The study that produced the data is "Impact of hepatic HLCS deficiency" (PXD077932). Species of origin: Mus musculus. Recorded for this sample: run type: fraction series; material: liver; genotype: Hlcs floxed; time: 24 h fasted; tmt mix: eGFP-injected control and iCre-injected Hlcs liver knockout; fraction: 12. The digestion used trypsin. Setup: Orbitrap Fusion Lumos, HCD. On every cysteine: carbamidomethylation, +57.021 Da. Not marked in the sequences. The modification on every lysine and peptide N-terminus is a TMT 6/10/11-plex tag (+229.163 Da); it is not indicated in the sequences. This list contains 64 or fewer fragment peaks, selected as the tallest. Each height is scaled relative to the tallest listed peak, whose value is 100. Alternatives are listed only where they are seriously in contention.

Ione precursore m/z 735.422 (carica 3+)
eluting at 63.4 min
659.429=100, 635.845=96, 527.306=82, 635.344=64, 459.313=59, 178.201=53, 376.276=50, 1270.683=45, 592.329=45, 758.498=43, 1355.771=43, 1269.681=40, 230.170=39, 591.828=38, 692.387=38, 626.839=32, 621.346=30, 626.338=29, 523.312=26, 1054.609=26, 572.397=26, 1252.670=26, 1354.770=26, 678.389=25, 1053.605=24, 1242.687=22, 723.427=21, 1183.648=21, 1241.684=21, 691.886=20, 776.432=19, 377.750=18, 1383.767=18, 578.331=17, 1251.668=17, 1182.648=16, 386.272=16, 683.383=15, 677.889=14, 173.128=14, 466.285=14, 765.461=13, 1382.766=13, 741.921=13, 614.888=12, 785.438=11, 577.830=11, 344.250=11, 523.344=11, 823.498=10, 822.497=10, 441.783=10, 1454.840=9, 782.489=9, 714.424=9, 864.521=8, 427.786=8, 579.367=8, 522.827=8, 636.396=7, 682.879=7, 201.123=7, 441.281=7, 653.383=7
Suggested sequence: RPWIVGDESIVSLM(ox)K, secure
PTMs: oxidation on M14
Formula: C94[13C]8H168N22[15N]2O27S
Calculated mass: 2203.2441 Da
Explained intensity: 73%
Backbone bonds with an ion: 11 of 14
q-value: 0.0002
Source protein: Kynureninase (Kynu, Q9CXF0)
Position in protein: 107-121
Precursor neutral mass: 2203.244 Da
Stretches of unproven order: P2-I4, G6-D7
Annotated peaks:
  376.276 y1
  523.312 y2
  636.396 y3
  723.427 y4
  822.497 y5
  386.272 b1
  782.489 b4
  441.281 b5++
  1053.605 b7
  527.306 b7++
  1182.648 b8
  591.828 b8++
  1269.681 b9
  635.344 b9++
  1382.766 b10
  691.886 b10++
  459.313 y2-CH4SO
  572.397 y3-CH4SO
  659.429 y4-CH4SO
  758.498 y5-CH4SO
  765.461 b4-NH3
  1251.668 b9-H2O
  626.338 b9-H2O++
  682.879 b10-H2O++
  1241.684 a9
  1354.770 a10
  230.170 tag ion
  592.329 b8++ isotope
  626.839 b9-H2O++ isotope
  635.845 b9++ isotope
  823.498 y5 isotope
  1054.609 b7 isotope
  1183.648 b8 isotope
  1242.687 a9 isotope
  1252.670 b9-H2O isotope
  1270.683 b9 isotope
  1383.767 b10 isotope